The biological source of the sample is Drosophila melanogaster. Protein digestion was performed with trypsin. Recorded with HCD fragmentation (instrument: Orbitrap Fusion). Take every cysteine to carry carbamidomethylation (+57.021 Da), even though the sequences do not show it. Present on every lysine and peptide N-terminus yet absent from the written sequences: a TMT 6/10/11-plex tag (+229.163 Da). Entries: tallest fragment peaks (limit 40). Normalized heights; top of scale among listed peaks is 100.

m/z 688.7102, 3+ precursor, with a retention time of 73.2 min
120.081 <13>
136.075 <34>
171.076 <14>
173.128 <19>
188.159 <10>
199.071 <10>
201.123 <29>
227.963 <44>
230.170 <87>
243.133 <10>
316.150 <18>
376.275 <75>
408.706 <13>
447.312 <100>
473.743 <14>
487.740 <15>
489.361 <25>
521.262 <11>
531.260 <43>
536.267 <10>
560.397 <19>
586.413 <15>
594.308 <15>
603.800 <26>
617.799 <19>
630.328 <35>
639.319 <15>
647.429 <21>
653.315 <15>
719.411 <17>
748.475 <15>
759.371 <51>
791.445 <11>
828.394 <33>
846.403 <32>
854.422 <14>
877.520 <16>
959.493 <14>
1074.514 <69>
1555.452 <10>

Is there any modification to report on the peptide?
No, none.

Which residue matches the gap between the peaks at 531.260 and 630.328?
Delta = 99.068; match: valine (V) (residue mass 99.068).

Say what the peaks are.
  173.13 internal-SL-CO
  201.12 internal-SL
  230.17 whole tag
  243.13 internal-IE
  316.15 internal-VES
  376.28 y(1)
  447.31 y(2)
  531.26 b(3)
  560.40 y(3)
  630.33 b(4)
  647.43 y(4)
  748.48 y(5)
  759.37 b(5)
  828.39 b(6)-H2O
  846.40 b(6)
  877.52 y(6)
  959.49 b(7)
  1074.51 b(8)

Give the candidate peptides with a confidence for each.
GDEVESLDIETSLAK
Conf.: 99%

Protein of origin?
Restin homolog (CLIP-190, Q9VJE5), residues 1558 to 1572.

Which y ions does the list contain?
y1, y2, y3, y4, y5 and y6.

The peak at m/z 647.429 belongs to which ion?
The ion observed at m/z 647.429 is y(4). It represents the last 4 residues (SLAK), charge 1+.